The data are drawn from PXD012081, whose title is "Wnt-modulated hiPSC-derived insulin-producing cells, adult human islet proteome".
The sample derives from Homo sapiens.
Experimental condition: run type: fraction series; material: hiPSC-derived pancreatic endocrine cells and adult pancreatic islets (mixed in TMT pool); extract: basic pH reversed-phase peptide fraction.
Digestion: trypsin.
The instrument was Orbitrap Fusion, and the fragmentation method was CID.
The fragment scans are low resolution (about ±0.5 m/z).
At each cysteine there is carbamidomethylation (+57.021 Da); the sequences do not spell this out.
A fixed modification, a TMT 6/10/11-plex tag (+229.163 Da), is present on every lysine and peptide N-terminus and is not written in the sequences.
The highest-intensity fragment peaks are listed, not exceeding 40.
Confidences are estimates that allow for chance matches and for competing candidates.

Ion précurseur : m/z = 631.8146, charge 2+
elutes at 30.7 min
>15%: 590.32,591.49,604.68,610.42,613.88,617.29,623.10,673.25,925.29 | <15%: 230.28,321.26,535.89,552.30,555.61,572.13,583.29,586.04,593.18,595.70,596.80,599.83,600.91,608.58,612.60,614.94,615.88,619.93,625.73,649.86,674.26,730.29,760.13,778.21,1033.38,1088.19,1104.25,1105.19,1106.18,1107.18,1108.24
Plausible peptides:
* SGTDTSFYR	firm
Modifications: only the fixed ones | Chemical formula: C52[13C]4H84N13[15N]O19 | Error: +0.4 ppm | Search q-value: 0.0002 | Source protein: von Willebrand factor A domain-containing protein 8 (VWA8, A3KMH1) | Protein positions: 1395-1403 | Organism: Homo sapiens | Observed mass: 1261.615 Da | Stretches of unproven order: S1-D4, T5-S6
Fragment matches:
- b4, 590.32
- y5, 673.25
- precursor-H2O^2, 623.10
- b7, 925.29
- b4 isotope, 591.49
- b6, 778.21
- y5 isotope, 674.26
- b6-H2O, 760.13
- b8, 1088.19